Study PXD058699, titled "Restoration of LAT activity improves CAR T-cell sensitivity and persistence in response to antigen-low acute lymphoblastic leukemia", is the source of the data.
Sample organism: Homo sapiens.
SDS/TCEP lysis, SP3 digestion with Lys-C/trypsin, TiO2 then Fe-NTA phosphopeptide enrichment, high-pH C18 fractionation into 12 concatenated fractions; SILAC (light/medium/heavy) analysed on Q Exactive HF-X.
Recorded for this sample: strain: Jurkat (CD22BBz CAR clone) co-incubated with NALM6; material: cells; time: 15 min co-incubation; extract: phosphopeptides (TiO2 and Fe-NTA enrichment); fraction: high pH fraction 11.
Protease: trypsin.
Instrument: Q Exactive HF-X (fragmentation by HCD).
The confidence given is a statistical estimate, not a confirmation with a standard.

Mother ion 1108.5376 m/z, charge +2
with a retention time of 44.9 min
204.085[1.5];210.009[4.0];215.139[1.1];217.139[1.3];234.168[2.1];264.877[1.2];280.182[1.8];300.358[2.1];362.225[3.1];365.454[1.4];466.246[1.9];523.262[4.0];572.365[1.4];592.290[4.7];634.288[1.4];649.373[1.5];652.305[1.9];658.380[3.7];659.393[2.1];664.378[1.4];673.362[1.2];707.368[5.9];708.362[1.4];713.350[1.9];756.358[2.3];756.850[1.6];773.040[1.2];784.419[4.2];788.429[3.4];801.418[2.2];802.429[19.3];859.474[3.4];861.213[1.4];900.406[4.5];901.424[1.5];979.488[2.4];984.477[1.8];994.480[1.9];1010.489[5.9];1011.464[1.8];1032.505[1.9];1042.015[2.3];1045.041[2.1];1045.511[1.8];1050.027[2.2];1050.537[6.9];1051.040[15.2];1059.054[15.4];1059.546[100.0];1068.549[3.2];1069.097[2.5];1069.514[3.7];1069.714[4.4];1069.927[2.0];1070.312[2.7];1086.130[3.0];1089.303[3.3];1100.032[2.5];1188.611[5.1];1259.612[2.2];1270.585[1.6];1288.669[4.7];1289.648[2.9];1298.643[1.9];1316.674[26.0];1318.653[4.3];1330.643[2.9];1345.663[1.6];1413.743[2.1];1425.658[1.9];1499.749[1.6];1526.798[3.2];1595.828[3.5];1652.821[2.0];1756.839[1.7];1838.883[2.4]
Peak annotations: 280.182 [y2+ +EK[+4.0251]], 466.246 [y4+ +GE], 523.262 [y5+ +G], 900.406 [y8+ +PLS[+79.9663]], 1270.585 [y11+ +NQQ], 234.168 [b2+ +AR[+6.0201]], 362.225 [b3+ +Q], 572.365 [b5+ +PL], 659.393 [b6+ +S], 788.429 [b7+ +E], 859.474 [b8+ +A], 1188.611 [b11+ +SNQ], 1316.674 [b12+ +Q], 1413.743 [b13+ +P], 707.368 [b13++], 1526.798 [b14+ +L], 592.290 [y6-H3PO4+], 802.429 [y8-H3PO4+], 1259.612 [y12-H3PO4+], 1330.643 [y13-H3PO4+], 1756.839 [y17-H3PO4+], 217.139 [b2-NH3+], 1298.643 [b12-H2O+], 1595.828 [b15-H3PO4+], 1652.821 [b16-H3PO4+], 1838.883 [b18-H3PO4+], 984.477 [b19-H3PO4++], 1288.669 [a12+], 1059.546 [parent-H3PO4++], 1100.032 [parent-NH3++]
Sequence: AR[+6.0201]QPLSEASNQQPLS[+79.9663]GGEEK[+4.0251]
ID confidence: confident, 99%
Mods: a heavy SILAC label on R2, phosphorylation on S15 and a SILAC label on K20 | Formula: C81[13C]6H141[2H]4N28O37P | Calculated mass: 2215.0515 Da | Matched intensity: 62% | Protein's organism: Homo sapiens